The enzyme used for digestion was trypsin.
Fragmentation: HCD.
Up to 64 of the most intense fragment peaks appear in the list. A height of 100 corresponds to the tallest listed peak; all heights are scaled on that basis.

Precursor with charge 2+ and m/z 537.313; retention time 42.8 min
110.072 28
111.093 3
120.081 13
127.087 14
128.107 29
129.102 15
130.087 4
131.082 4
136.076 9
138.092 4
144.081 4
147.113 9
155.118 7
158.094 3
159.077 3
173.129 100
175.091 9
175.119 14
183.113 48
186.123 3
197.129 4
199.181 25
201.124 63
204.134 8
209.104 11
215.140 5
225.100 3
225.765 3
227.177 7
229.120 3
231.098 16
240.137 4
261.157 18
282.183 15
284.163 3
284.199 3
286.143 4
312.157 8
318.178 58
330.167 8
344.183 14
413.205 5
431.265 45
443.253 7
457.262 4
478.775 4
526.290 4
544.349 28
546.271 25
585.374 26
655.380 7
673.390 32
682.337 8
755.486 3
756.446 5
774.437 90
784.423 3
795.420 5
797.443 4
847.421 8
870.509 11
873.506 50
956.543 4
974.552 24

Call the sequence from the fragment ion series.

Precursor record: m/z 537.313 | charge 2+ | neutral mass 1072.611 Da.

y ions, from the C-terminus, starting at water plus a proton (19.018):
y1 147.113: +128.095 = K
y2 204.134: +57.021 = G
y3 261.157: +57.023 = G
y4 318.178: +57.021 = G
y5 431.265: +113.087 = L/I
y6 544.349: +113.084 = L/I
y7 673.390: +129.041 = E
y8 774.437: +101.047 = T
y9 873.506: +99.069 = V
y10 974.552: +101.046 = T
The last y ion falls 99.07 short of MH+, which corresponds to V

b ions: N-terminus first, starting mass one proton (1.007):
b2 201.124: +200.117 = a gap that may be L/I + S, or T + V (this step gives no order)
b? 756.446: +555.322 = a gap (residues unknown)

The matching sequence is VTVTEILGGGK, which has a calculated mass of 1072.613 Da. These steps cannot tell L from I.

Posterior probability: 99%
Explained peaks: 129.10 [y1-H2O], 130.09 [y1-NH3], 147.11 [y1], 173.13 [a2], 183.11 [b2-H2O], 186.12 [y2-H2O], 199.18 [int IL-CO], 201.12 [b2], 204.13 [y2], 227.18 [int IL], 231.10 [int TE], 261.16 [y3], 282.18 [b3-H2O], 284.20 [int ILG], 312.16 [int VTE-H2O], 318.18 [y4], 330.17 [int VTE], 344.18 [int TEI], 431.27 [y5], 443.25 [int VTEI], 478.78 [y10-H2O^2], 544.35 [y6], 655.38 [y7-H2O], 673.39 [y7], 756.45 [b7], 774.44 [y8], 873.51 [y9], 956.54 [y10-H2O], 974.55 [y10]